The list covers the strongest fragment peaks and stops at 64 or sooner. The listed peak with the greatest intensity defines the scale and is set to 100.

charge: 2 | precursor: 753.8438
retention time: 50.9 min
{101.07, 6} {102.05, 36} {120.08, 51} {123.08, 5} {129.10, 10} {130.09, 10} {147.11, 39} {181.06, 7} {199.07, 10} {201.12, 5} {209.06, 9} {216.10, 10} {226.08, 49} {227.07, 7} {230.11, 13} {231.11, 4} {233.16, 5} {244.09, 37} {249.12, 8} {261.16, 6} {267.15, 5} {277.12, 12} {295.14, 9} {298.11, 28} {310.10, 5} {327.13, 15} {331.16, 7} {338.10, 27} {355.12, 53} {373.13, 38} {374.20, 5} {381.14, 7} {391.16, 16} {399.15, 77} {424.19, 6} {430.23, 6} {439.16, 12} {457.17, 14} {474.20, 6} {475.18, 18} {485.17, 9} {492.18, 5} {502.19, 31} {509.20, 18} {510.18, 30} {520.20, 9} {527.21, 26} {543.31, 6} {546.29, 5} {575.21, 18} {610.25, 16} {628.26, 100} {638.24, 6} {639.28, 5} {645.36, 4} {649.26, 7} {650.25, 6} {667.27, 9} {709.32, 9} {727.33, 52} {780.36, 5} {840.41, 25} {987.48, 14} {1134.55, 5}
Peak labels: y1 147.11, y2 298.11, y3 399.15, y4 527.21, y5 628.26, y6 727.33, y7 840.41, y8 987.48, y9 1134.55, b2 244.09, b3 373.13, b4 520.20, b5 667.27, b6 780.36, y1-18 129.10, y1-17 130.09, y3-18 381.14, y4-18 509.20, y4-17 510.18, y5-18 610.25, y6-18 709.32, b2-18 226.08, b2-17 227.07, b3-18 355.12, b4-18 502.19, b5-18 649.26, b5-17 650.25, a1 102.05, a2 216.10, a5 639.28, internal VT 201.12, internal TQ 230.11, internal FI-28 233.16, internal EF-28 249.12, internal FI 261.16, internal FF-28 267.15, internal EF 277.12, internal FF 295.14, internal TQT 331.16, internal NEF 391.16, internal EFF 424.19, internal VTQT 430.23, imm Q 101.07, imm F 120.08
Call: ENEFFIVTQTC[+47.9847]K 0.90
Chemical formula: C65H99N15O24S | Protein match: Kininogen-1 (Kng1, O08677) | Taxon: Mus musculus

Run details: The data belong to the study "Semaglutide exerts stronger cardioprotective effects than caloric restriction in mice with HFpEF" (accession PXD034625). Source organism: Mus musculus. Sample conditions: material: blood plasma. Proteins were subjected to digestion with trypsin. Peptide fragmentation: HCD.